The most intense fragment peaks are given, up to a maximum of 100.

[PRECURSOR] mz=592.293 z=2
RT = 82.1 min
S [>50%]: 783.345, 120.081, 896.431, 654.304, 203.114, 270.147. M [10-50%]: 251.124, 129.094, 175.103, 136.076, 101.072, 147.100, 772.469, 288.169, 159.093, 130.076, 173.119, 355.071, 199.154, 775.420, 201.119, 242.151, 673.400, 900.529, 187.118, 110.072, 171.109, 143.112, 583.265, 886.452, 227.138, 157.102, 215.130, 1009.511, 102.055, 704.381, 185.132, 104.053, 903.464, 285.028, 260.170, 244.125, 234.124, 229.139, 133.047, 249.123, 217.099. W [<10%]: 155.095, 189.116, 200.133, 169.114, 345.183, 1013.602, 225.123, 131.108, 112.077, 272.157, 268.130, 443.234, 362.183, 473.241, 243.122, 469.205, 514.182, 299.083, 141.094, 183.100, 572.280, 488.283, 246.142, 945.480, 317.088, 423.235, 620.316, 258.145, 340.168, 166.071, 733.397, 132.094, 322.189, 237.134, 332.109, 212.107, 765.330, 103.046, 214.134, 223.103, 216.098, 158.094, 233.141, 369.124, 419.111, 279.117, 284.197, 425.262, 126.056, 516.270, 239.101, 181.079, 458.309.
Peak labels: 322.189 -> y2+ +FR; 423.235 -> y3+ +T; 583.265 -> y4+ +C[Carbamidomethyl]; 654.304 -> y5+ +A; 783.345 -> y6+ +E; 896.431 -> y7+ +L; 1009.511 -> y8+ +L; 158.094 -> y1-NH3+; 765.330 -> y6-H2O+; 270.147 -> b3-H2O+; 102.055 -> E immonium; 120.081 -> F immonium
Match: SSLLEAC[Carbamidomethyl]TFR 0.99
Modifications: carbamidomethylation on C7; Chemical formula: C50H82N14O17S; Theoretical neutral mass: 1182.5703 Da; Backbone bonds with an ion: 7 of 9; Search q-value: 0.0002; Protein: Serotransferrin (TF, P02787); Position in protein: 687-696; Precursor neutral mass: 1182.571 Da; Peptide ends: one end was not made by the enzyme

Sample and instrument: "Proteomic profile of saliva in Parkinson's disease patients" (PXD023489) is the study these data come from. Sample origin: Homo sapiens. Proteolytic enzyme: trypsin. The measurements were made on Q Exactive.